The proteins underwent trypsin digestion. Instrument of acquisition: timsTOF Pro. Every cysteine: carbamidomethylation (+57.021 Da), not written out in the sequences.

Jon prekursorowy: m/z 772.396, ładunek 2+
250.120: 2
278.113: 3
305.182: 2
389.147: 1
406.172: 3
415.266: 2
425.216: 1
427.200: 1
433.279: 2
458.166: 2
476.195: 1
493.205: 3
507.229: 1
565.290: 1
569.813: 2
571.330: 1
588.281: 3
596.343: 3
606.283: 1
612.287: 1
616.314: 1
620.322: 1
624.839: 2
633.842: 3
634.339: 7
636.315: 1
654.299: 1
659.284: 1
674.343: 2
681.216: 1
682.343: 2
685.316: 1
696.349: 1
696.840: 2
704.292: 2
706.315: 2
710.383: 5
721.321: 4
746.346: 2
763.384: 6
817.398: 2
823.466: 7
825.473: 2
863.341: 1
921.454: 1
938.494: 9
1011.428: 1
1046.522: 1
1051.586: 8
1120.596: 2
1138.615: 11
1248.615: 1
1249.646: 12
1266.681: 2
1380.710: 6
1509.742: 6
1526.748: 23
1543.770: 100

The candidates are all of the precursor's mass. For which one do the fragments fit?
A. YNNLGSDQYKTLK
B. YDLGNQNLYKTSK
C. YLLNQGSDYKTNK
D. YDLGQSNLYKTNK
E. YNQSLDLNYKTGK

Option E. b and y ions with a match: 4 for A, 1 for B, 1 for C, 1 for D and 17 for E.

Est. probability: 99%
Fragment ions: 305.182 (y3), 433.279 (y4), 596.343 (y5), 710.383 (y6), 823.466 (y7), 938.494 (y8), 1051.586 (y9), 1138.615 (y10), 569.813 (y10(2+)), 1266.681 (y11), 633.842 (y11(2+)), 1380.710 (y12), 278.113 (b2), 406.172 (b3), 493.205 (b4), 606.283 (b5), 721.321 (b6), 415.266 (y4-18), 921.454 (y8-17), 1120.596 (y10-18), 1249.646 (y11-17), 624.839 (y11-18(2+)), 682.343 (y12-17(2+)), 389.147 (b3-17), 588.281 (b5-18), 704.292 (b6-17), 250.120 (a2), 763.384 (precursor-18(2+)), 1543.770 (precursor)